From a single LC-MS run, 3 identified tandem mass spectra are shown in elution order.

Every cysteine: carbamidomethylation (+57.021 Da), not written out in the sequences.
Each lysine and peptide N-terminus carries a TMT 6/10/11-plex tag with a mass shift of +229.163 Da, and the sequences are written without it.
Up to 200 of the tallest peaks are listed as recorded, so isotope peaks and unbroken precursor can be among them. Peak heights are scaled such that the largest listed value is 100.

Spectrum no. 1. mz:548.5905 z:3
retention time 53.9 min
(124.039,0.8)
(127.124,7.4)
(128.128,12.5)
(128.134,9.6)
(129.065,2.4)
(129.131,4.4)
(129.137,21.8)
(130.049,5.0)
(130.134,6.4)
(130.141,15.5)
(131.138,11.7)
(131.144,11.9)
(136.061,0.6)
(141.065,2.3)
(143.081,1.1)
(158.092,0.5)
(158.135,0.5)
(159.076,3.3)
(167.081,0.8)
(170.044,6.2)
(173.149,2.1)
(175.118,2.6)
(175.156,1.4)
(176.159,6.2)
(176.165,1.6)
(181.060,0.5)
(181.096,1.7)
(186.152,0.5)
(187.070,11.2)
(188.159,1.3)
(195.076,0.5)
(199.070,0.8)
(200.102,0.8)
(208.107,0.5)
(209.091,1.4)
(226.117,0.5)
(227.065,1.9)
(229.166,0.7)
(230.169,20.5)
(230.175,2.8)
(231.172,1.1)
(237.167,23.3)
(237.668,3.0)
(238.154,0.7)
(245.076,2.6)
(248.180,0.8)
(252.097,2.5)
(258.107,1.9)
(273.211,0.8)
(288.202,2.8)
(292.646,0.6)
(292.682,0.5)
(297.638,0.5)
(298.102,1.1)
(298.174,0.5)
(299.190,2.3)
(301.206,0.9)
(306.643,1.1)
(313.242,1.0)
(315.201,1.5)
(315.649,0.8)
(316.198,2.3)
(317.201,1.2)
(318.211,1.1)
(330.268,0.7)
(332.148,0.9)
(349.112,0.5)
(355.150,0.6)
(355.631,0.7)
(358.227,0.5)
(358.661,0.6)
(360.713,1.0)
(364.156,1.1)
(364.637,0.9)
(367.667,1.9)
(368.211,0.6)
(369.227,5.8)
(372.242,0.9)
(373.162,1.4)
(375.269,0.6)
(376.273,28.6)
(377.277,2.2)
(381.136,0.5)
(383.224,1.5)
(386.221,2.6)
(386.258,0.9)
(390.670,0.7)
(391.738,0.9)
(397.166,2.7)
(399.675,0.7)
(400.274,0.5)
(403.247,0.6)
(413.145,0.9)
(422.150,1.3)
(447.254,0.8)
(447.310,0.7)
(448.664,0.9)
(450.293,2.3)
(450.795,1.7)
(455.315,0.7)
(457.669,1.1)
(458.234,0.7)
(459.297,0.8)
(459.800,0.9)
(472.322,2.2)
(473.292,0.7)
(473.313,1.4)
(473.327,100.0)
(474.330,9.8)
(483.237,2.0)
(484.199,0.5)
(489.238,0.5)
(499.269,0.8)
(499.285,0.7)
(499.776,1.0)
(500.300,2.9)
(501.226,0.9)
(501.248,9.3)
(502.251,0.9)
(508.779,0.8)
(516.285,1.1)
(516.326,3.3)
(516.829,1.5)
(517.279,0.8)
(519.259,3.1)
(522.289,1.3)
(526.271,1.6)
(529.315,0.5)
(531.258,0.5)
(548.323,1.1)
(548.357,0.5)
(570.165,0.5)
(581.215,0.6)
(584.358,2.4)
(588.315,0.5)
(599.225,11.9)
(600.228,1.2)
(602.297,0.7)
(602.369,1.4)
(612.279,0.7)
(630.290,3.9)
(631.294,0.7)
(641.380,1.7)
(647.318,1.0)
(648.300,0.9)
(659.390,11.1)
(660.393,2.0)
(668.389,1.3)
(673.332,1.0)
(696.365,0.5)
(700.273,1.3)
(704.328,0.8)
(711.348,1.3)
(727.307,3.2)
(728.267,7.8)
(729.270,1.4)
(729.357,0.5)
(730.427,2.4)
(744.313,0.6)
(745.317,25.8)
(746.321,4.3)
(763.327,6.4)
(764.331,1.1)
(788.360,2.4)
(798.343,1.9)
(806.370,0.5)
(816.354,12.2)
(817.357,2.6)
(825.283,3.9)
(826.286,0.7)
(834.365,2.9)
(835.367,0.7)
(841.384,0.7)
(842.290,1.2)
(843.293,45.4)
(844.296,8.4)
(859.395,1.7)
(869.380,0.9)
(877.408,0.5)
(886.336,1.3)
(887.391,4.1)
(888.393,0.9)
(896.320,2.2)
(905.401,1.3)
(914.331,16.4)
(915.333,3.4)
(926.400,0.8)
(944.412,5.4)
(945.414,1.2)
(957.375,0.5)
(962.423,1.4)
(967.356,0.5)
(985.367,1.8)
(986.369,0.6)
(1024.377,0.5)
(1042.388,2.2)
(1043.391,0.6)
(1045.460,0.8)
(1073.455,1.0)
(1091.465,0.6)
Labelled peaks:
- 127.124: tag reporter
- 128.128: tag reporter
- 128.134: tag reporter
- 129.065: internal AG
- 129.131: tag reporter
- 129.137: tag reporter
- 130.134: tag reporter
- 130.141: tag reporter
- 131.138: tag reporter
- 131.144: tag reporter
- 143.081: internal AA
- 159.076: internal DA-28
- 187.070: internal DA
- 200.102: internal AAG
- 227.065: internal DE-18
- 230.169: whole tag
- 231.172: whole tag iso1
- 237.167: y2(2+)
- 237.668: y2(2+) iso1
- 245.076: internal DE
- 258.107: internal DAA
- 292.682: y3-18(2+)
- 376.273: y1
- 377.277: y1 iso1
- 386.221: b2-98
- 397.166: b1
- 455.315: y2-18
- 473.327: y2
- 474.330: y2 iso1
- 484.199: b2
- 501.248: b3-98
- 502.251: b3-98 iso1
- 581.215: b3-18
- 584.358: y3-18
- 599.225: b3
- 600.228: b3 iso1
- 602.369: y3
- 630.290: b4-98
- 631.294: b4-98 iso1
- 641.380: y4-18
- 659.390: y4
- 660.393: y4 iso1
- 700.273: a4
- 728.267: b4
- 729.270: b4 iso1
- 730.427: y5
- 745.317: b5-98
- 746.321: b5-98 iso1
- 816.354: b6-98
- 817.357: b6-98 iso1
- 825.283: b5-18
- 826.286: b5-18 iso1
- 843.293: b5
- 844.296: b5 iso1
- 886.336: a6
- 887.391: b7-98
- 888.393: b7-98 iso1
- 896.320: b6-18
- 914.331: b6
- 915.333: b6 iso1
- 944.412: b8-98
- 945.414: b8-98 iso1
- 957.375: a7
- 967.356: b7-18
- 985.367: b7
- 986.369: b7 iso1
- 1024.377: b8-18
- 1042.388: b8
- 1043.391: b8 iso1
- 1073.455: b9-98
Peptide call: S(ph)SDEDAAGEPK
P(correct): 90%
Close rivals: SS(ph)DEDAAGEPK (prob. 10%)
The site of the modification is ambiguous.
Mods: phosphorylation on S1 | Mass error: +0.2 ppm | Share of listed intensity explained: 76% | Precursor neutral mass: 1642.750 Da

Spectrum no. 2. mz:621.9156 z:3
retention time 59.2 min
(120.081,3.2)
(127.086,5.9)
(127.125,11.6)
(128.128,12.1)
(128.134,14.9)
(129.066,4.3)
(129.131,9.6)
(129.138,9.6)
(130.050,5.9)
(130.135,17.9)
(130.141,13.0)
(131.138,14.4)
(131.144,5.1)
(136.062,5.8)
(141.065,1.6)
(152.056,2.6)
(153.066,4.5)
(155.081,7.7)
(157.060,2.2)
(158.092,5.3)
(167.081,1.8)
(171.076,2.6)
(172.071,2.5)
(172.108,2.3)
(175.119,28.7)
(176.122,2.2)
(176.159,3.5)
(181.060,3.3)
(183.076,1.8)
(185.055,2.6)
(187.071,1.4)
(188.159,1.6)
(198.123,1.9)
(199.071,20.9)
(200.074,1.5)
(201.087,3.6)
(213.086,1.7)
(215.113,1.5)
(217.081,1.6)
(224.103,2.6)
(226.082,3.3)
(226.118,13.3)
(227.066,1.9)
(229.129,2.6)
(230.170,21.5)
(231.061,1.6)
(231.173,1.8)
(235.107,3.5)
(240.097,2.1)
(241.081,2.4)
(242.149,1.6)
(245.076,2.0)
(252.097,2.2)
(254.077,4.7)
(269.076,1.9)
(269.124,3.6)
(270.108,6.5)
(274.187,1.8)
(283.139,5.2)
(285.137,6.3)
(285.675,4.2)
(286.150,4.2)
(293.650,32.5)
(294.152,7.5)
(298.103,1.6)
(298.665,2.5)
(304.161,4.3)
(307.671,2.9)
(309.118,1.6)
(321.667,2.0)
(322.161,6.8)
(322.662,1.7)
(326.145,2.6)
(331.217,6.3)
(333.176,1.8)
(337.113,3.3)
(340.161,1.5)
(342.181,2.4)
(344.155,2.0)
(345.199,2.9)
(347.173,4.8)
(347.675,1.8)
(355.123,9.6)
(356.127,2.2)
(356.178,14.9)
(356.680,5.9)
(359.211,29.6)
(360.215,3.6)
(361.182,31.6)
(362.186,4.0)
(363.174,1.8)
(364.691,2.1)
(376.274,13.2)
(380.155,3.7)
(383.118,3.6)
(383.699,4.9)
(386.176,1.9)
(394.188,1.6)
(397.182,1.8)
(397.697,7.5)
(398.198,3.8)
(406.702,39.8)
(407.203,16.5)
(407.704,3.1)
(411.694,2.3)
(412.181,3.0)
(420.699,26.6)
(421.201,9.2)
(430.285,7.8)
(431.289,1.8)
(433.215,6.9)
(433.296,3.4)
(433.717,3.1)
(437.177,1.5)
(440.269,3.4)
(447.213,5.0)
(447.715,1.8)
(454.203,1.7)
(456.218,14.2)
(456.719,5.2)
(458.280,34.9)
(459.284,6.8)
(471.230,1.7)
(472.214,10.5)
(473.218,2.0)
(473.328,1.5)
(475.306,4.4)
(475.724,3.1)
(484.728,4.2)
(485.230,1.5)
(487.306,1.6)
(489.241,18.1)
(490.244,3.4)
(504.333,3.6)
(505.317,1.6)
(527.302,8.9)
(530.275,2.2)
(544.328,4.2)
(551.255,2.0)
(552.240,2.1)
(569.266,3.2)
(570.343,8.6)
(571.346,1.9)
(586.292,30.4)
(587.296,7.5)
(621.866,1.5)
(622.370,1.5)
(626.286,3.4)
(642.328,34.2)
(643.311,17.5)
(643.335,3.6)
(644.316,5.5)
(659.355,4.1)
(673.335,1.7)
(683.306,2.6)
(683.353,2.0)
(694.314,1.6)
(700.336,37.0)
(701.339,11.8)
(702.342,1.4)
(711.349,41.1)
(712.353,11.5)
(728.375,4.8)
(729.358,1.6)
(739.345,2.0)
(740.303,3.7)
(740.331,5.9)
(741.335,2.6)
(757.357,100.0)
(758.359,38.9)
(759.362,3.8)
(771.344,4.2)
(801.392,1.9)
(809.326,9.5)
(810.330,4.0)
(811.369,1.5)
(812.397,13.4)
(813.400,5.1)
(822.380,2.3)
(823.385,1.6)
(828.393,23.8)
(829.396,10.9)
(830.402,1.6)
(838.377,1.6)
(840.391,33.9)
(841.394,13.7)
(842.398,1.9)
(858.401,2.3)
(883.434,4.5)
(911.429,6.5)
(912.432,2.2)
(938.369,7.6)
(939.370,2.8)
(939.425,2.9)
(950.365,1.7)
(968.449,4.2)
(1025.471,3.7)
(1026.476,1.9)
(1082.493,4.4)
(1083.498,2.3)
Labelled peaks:
- 127.086: internal GP-28
- 127.125: tag reporter
- 128.128: tag reporter
- 128.134: tag reporter
- 129.066: internal AG
- 129.131: tag reporter
- 129.138: tag reporter
- 130.135: tag reporter
- 130.141: tag reporter
- 131.138: tag reporter
- 131.144: tag reporter
- 155.081: internal GP
- 158.092: y1-17
- 172.071: internal GGG
- 175.119: y1
- 176.122: y1 iso1
- 183.076: internal EA-18
- 187.071: internal GE
- 198.123: internal PQ-28
- 201.087: internal EA
- 226.118: internal PQ
- 230.170: whole tag
- 231.173: whole tag iso1
- 269.124: internal GGGP
- 283.139: internal GPQ
- 285.137: y5-17(2+)
- 286.150: y2-18
- 293.650: y5(2+)
- 294.152: y5(2+) iso1
- 304.161: y2
- 322.161: y6(2+)
- 322.662: y6(2+) iso1
- 331.217: a1
- 340.161: internal GGPQ
- 344.155: y3-17
- 359.211: b1
- 360.215: b1 iso1
- 361.182: y3
- 362.186: y3 iso1
- 412.181: internal PQGE
- 430.285: a2
- 431.289: a2 iso1
- 440.269: b2-18
- 458.280: b2
- 459.284: b2 iso1
- 471.230: y4-18
- 472.214: y4-17
- 473.218: y4-17 iso1
- 489.241: y4
- 490.244: y4 iso1
- 527.302: b3-98
- 569.266: y5-17
- 586.292: y5
- 587.296: y5 iso1
- 626.286: y6-17
- 642.328: b4-98
- 643.311: y6
- 643.335: b4-98 iso1
- 644.316: y6 iso1
- 683.306: y7-17
- 700.336: y7
- 701.339: y7 iso1
- 702.342: y7 iso2
- 739.345: y8-18
- 740.303: b4
- 740.331: y8-17
- 741.335: y8-17 iso1
- 757.357: y8
- 758.359: y8 iso1
- 759.362: y8 iso2
- 809.326: b5-98
- 810.330: b5-98 iso1
- 811.369: y9-17
- 828.393: y9
- 829.396: y9 iso1
- 830.402: y9 iso2
- 938.369: b6-98
- 939.370: b6-98 iso1
- 939.425: y10-18
Peptide call: EVS(ph)DS(ph)EAGGGPQGER
P(correct): 99%
Mods: phosphorylation on S3 and phosphorylation on S5 | Mass error: -2.0 ppm | Share of listed intensity explained: 59% | Precursor neutral mass: 1862.725 Da

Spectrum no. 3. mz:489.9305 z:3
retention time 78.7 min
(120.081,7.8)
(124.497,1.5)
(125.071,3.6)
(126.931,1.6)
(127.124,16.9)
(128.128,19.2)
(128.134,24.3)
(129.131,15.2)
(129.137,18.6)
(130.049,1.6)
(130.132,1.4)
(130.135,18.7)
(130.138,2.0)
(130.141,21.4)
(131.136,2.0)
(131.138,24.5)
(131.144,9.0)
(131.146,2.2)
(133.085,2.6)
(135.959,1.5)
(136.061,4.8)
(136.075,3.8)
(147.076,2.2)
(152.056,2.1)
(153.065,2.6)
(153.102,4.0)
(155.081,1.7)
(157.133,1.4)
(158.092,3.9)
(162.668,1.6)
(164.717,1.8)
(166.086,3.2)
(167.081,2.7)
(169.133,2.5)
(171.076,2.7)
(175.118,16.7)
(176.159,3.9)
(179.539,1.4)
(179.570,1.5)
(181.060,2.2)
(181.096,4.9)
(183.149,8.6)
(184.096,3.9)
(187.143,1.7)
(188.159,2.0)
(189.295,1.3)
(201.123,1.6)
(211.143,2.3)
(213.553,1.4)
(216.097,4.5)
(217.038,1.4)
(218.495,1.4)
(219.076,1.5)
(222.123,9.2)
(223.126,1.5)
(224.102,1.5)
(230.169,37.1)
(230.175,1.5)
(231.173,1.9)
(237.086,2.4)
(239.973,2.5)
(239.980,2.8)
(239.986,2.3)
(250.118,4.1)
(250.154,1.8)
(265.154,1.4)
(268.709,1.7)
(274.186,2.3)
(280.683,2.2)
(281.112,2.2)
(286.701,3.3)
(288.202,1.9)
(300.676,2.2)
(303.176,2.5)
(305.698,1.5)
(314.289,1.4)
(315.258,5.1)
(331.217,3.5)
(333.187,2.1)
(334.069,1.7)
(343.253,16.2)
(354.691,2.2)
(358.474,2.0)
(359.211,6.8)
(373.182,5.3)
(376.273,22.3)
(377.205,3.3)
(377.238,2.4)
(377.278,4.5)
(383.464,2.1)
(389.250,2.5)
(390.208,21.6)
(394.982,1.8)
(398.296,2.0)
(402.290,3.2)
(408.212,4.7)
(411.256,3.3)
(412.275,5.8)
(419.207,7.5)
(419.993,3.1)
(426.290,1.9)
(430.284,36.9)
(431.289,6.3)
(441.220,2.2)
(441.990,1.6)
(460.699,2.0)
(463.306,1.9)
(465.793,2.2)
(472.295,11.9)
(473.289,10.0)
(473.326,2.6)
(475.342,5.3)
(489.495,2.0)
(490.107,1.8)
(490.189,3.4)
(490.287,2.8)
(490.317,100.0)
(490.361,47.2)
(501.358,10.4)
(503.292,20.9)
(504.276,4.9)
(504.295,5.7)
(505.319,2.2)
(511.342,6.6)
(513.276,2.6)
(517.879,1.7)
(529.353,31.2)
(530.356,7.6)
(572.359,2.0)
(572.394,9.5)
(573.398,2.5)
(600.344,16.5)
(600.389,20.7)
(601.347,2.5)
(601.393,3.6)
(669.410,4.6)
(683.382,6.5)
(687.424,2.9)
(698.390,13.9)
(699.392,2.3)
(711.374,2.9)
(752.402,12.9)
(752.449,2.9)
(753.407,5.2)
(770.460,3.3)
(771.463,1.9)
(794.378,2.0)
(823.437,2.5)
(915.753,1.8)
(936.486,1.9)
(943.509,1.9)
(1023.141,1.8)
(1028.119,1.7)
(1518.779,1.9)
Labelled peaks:
- 127.124: tag reporter
- 128.128: tag reporter
- 128.134: tag reporter
- 129.131: tag reporter
- 129.137: tag reporter
- 130.132: tag reporter
- 130.135: tag reporter
- 130.138: tag reporter
- 130.141: tag reporter
- 131.136: tag reporter
- 131.138: tag reporter
- 131.144: tag reporter
- 131.146: tag reporter
- 158.092: y1-17
- 175.118: y1
- 183.149: internal PI-28
- 201.123: internal IS
- 211.143: internal PI
- 216.097: internal SQ
- 230.169: whole tag
- 231.173: whole tag iso1
- 300.676: y5(2+)
- 303.176: y2
- 315.258: a1
- 343.253: b1
- 373.182: y3-17
- 390.208: y3
- 402.290: a2
- 412.275: b2-18
- 430.284: b2
- 431.289: b2 iso1
- 501.358: a3
- 503.292: y4
- 504.295: y4 iso1
- 511.342: b3-18
- 529.353: b3
- 530.356: b3 iso1
- 572.394: a4
- 573.398: a4 iso1
- 600.344: y5
- 600.389: b4
- 601.347: y5 iso1
- 601.393: b4 iso1
- 669.410: b5-18
- 683.382: y6-98
- 687.424: b5
- 770.460: b6-98
- 771.463: b6-98 iso1
Peptide call: LSVAST(ph)PISQR
P(correct): 98%
Mods: phosphorylation on T6 | Mass error: -0.0 ppm | Share of listed intensity explained: 52% | Precursor neutral mass: 1466.770 Da

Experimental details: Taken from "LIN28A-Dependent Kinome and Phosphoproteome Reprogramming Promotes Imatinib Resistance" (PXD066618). Organism: Homo sapiens. The study compares the proteome and phosphoproteome of the K562 chronic myeloid leukemia cell line with an imatinib-resistant derivative (ImR), cultured with or without imatinib, to find mediators of tyrosine kinase inhibitor resistance. Further TMT plexes compare ImR cells with LIN28A shRNA knockdown against scrambled control, and K562 cells overexpressing LIN28A against empty vector. Each run is a high-pH fraction of one multiplexed TMT-11plex pool, so conditions are mixed within each run. Proteins were cut into peptides with trypsin. MS instrument: Q Exactive Plus | fragmentation: HCD.